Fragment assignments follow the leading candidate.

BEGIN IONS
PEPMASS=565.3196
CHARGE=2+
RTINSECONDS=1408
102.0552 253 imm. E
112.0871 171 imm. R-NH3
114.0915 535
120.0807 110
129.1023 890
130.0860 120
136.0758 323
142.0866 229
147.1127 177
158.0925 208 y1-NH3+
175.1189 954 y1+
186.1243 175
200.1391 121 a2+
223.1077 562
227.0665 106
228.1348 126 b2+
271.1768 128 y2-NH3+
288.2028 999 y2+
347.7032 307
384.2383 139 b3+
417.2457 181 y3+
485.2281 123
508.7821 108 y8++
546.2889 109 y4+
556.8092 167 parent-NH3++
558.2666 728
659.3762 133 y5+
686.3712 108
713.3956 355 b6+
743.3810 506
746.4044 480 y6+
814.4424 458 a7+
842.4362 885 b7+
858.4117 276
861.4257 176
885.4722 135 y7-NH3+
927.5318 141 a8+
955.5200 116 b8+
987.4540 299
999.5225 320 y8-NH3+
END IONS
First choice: INRSLEELR (0.99)
PTMs: none | Chemical formula: C47H84N16O16 | Calculated monoisotopic mass: 1128.6251 Da | Neutral mass: 1128.625 Da | Order taken from the database: none

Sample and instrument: For these spectra the fragmentation method was HCD. Source: synthetic peptides.